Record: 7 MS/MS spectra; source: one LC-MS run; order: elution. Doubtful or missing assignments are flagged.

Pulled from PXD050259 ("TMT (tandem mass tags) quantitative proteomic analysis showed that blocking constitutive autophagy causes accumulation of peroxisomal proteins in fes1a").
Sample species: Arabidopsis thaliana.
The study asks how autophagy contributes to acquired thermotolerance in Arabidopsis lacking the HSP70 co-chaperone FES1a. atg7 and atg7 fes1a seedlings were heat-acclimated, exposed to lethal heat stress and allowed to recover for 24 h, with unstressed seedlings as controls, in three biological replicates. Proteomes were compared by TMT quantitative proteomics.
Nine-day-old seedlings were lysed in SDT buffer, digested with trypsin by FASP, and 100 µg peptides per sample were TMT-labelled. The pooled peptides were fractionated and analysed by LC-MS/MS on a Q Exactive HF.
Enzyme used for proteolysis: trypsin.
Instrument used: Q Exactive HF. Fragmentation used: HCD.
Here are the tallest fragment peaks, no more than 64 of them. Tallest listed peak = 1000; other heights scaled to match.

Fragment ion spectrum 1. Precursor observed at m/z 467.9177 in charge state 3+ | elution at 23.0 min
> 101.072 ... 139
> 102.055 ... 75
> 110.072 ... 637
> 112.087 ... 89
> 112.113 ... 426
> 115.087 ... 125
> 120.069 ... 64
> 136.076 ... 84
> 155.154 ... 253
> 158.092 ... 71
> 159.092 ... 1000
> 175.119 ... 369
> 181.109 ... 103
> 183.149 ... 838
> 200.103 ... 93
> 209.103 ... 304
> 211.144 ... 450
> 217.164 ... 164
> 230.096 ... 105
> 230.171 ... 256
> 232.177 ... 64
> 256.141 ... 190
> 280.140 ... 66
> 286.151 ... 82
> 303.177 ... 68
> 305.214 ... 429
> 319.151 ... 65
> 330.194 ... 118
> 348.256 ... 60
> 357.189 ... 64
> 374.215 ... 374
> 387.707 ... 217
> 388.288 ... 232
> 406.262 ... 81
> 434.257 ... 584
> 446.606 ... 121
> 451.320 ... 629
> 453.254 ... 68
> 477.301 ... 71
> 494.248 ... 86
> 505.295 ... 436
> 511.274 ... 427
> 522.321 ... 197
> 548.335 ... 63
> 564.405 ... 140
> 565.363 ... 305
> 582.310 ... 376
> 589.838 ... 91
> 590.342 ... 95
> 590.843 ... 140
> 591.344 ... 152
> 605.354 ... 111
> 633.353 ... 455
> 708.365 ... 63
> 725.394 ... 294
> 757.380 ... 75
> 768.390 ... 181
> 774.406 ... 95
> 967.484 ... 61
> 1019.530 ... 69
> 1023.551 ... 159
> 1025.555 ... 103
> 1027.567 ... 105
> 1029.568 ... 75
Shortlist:
1) [TMTpro]-EAQWAHAQR picked at isotope +1 99%
Assignments:
m/z 101.072: imm(Q)
m/z 102.055: imm(E)
m/z 110.072: imm(H)
m/z 112.087: imm(R-NH3)
m/z 158.092: y1-NH3
m/z 159.092: imm(W)
m/z 175.119: y1
m/z 181.109: internal AH-CO
m/z 200.103: internal AQ
m/z 209.103: internal AH
m/z 256.141: y4 2+
m/z 280.140: internal AHA
m/z 286.151: y2-NH3
m/z 303.177: y2
m/z 305.214: cleaved tag
m/z 357.189: y3-NH3
m/z 374.215: y3
m/z 406.262: a1
m/z 434.257: b1
m/z 477.301: a2
m/z 494.248: y4-NH3
m/z 505.295: b2
m/z 511.274: y4
m/z 582.310: y5
m/z 605.354: a3
m/z 633.353: b3
m/z 768.390: y6
m/z 967.484: y8

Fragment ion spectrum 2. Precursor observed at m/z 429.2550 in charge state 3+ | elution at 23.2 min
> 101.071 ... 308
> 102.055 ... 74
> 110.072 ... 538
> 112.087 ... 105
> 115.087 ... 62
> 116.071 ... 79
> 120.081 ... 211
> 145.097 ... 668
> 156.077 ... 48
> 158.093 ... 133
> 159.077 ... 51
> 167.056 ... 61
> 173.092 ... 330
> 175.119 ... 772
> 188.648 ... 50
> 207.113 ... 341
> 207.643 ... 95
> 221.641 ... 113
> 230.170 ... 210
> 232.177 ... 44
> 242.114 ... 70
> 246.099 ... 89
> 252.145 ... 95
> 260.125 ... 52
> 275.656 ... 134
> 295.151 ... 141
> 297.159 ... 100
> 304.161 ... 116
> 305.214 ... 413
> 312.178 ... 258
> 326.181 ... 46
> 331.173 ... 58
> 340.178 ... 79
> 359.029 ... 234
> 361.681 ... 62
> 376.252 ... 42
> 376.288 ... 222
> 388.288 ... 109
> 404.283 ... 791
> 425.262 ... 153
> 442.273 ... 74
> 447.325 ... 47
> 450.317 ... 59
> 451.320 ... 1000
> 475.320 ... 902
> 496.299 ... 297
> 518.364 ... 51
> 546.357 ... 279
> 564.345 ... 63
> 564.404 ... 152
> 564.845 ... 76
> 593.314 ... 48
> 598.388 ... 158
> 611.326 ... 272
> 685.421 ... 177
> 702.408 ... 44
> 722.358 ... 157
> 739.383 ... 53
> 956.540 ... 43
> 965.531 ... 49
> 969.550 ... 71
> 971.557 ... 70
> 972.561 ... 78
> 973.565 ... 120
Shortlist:
1) [TMTpro]-VAAQDAIHR picked at isotope +1 90%
Assignments:
m/z 101.071: imm(Q)
m/z 110.072: imm(H)
m/z 112.087: imm(R-NH3)
m/z 158.093: y1-NH3
m/z 175.119: y1
m/z 295.151: y2-NH3
m/z 297.159: y5-H2O 2+
m/z 305.214: cleaved tag
m/z 312.178: y2
m/z 361.681: y6-NH3 2+
m/z 376.288: a1
m/z 404.283: b1
m/z 425.262: y3
m/z 447.325: a2
m/z 475.320: b2
m/z 496.299: y4
m/z 518.364: a3
m/z 546.357: b3
m/z 593.314: y5-H2O
m/z 611.326: y5
m/z 722.358: y6-NH3
m/z 739.383: y6
m/z 956.540: b7-NH3
m/z 973.565: b7

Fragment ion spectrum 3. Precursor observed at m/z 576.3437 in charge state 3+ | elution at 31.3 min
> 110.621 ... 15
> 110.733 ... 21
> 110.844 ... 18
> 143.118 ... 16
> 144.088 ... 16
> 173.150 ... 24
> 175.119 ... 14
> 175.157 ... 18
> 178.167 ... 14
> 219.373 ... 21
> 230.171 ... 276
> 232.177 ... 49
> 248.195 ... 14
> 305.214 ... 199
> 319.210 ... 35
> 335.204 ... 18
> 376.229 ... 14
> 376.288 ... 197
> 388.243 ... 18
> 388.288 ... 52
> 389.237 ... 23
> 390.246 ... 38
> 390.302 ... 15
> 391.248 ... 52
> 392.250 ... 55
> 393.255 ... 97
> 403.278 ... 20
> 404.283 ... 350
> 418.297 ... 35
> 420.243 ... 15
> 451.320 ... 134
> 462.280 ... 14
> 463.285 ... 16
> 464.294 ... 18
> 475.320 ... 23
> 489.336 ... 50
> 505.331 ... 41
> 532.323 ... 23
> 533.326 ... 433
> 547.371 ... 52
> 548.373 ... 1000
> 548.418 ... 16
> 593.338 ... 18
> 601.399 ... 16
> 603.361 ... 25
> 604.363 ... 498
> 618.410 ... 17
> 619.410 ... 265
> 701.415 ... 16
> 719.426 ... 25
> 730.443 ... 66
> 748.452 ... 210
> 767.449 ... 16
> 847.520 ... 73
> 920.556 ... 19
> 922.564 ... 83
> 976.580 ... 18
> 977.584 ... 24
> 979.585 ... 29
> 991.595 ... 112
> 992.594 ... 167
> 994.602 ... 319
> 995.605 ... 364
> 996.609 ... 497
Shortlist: not identified

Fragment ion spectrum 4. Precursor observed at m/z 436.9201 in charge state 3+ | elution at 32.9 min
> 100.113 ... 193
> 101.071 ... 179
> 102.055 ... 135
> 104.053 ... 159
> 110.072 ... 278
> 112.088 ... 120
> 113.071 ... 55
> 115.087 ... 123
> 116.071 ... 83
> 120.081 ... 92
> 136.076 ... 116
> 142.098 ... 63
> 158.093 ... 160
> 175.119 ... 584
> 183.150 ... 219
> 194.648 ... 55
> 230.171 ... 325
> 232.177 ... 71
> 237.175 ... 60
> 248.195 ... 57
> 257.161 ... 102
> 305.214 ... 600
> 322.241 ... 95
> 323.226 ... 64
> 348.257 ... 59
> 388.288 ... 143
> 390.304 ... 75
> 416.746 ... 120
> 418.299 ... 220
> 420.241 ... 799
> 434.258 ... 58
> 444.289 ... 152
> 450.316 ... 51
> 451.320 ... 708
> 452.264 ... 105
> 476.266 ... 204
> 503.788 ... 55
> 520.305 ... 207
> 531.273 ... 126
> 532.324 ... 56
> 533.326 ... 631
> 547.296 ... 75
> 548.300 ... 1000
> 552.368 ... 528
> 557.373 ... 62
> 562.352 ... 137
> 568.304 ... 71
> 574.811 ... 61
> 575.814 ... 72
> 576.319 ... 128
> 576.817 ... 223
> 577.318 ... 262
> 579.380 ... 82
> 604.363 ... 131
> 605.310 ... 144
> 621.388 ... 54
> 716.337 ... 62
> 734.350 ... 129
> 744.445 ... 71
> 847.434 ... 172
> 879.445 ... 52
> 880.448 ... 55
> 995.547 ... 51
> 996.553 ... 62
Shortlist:
1) [TMTpro]-RIEEAMVR picked at isotope +1 99%
Assignments:
m/z 102.055: imm(E)
m/z 104.053: imm(M)
m/z 112.088: imm(R-NH3)
m/z 158.093: y1-NH3
m/z 175.119: y1
m/z 257.161: y2-NH3
m/z 305.214: cleaved tag
m/z 416.746: b4 2+
m/z 452.264: b5 2+
m/z 476.266: y4
m/z 557.373: b2-NH3
m/z 605.310: y5
m/z 716.337: y6-H2O
m/z 734.350: y6
m/z 847.434: y7

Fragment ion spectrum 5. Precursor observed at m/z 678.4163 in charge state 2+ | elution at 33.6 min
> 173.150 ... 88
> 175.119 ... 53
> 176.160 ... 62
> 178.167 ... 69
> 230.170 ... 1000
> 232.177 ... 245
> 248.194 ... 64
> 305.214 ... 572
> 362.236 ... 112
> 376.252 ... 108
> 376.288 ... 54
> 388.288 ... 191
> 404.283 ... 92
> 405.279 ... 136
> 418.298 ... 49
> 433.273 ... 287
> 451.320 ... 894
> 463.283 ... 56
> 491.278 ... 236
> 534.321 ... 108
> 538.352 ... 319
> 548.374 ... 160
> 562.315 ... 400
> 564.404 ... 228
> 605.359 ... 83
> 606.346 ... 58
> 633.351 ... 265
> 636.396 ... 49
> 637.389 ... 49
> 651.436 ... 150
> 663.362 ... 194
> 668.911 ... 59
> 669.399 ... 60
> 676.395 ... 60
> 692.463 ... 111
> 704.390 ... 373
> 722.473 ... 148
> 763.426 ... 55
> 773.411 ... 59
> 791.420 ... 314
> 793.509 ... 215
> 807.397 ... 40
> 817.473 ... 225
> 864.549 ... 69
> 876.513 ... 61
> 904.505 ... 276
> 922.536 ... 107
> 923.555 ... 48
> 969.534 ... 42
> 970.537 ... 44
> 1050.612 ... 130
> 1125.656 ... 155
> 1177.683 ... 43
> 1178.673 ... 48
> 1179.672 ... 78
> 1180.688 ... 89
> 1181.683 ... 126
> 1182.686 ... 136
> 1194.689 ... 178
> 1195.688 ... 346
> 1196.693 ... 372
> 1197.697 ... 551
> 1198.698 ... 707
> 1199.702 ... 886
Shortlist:
1) [TMTpro]-QEAALSK[TMTpro] picked at isotope +1 99%
Assignments:
m/z 305.214: cleaved tag
m/z 405.279: a1
m/z 433.273: b1
m/z 451.320: y1
m/z 534.321: a2
m/z 538.352: y2
m/z 562.315: b2
m/z 605.359: a3
m/z 633.351: b3
m/z 651.436: y3
m/z 668.911: precursor-H2O 2+
m/z 669.399: precursor-NH3 2+
m/z 676.395: a4
m/z 704.390: b4
m/z 722.473: y4
m/z 793.509: y5
m/z 817.473: b5
m/z 876.513: a6
m/z 904.505: b6

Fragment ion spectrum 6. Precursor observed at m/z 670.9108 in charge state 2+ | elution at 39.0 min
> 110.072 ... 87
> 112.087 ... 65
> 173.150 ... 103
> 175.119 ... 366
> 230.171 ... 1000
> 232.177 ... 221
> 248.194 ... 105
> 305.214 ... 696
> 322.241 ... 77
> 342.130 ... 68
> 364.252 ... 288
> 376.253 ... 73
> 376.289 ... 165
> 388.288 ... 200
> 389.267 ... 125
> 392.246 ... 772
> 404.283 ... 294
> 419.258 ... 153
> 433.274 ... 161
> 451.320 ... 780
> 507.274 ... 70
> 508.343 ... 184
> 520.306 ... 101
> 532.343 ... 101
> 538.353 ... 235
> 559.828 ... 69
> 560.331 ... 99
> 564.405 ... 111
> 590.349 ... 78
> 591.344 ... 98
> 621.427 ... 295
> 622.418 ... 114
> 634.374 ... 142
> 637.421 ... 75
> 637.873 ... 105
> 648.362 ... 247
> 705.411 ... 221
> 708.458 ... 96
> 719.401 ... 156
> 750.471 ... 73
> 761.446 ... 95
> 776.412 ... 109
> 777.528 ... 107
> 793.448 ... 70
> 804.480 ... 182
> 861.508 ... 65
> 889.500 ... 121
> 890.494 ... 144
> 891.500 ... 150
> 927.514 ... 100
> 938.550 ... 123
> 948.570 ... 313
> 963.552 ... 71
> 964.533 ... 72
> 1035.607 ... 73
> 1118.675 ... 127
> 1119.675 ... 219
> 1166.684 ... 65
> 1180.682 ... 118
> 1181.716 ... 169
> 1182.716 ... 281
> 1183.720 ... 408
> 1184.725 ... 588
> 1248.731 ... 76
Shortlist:
1) [TMTpro]-SPTEGLK[TMTpro] picked at isotope +1 98%
Assignments:
m/z 305.214: cleaved tag
m/z 364.252: a1
m/z 392.246: b1
m/z 451.320: y1
m/z 564.405: y2
m/z 590.349: b3
m/z 621.427: y3
m/z 750.471: y4
m/z 776.412: b5
m/z 861.508: a6
m/z 889.500: b6
m/z 948.570: y6

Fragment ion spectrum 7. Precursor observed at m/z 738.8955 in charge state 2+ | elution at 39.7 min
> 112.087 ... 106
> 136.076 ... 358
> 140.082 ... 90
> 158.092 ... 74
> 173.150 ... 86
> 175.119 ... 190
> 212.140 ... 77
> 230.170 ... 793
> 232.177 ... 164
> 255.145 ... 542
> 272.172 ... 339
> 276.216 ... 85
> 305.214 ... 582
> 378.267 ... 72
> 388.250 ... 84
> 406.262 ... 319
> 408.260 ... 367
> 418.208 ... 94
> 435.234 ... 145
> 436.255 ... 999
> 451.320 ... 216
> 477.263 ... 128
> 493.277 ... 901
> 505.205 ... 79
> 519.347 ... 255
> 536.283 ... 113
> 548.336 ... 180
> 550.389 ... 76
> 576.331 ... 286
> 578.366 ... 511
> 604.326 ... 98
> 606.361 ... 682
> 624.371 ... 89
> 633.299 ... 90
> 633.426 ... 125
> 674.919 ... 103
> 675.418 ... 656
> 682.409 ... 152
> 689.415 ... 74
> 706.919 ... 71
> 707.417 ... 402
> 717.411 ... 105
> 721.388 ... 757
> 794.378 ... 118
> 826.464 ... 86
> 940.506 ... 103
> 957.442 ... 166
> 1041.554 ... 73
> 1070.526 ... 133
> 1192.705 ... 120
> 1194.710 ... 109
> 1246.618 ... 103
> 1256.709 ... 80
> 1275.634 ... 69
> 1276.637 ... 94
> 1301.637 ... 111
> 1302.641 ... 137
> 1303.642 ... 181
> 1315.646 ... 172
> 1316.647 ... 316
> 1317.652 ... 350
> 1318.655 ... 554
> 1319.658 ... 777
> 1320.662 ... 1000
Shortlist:
1) [TMTpro]-TIYGSNTYPR picked at isotope +1 99%
Assignments:
m/z 112.087: imm(R-NH3)
m/z 136.076: imm(Y)
m/z 158.092: y1-NH3
m/z 175.119: y1
m/z 255.145: y2-NH3
m/z 272.172: y2
m/z 305.214: cleaved tag
m/z 378.267: a1
m/z 406.262: b1
m/z 418.208: y3-NH3
m/z 435.234: y3
m/z 519.347: b2
m/z 536.283: y4
m/z 633.299: y5-NH3
m/z 682.409: b3
m/z 794.378: y7
m/z 826.464: b5
m/z 940.506: b6
m/z 957.442: y8
m/z 1041.554: b7
m/z 1070.526: y9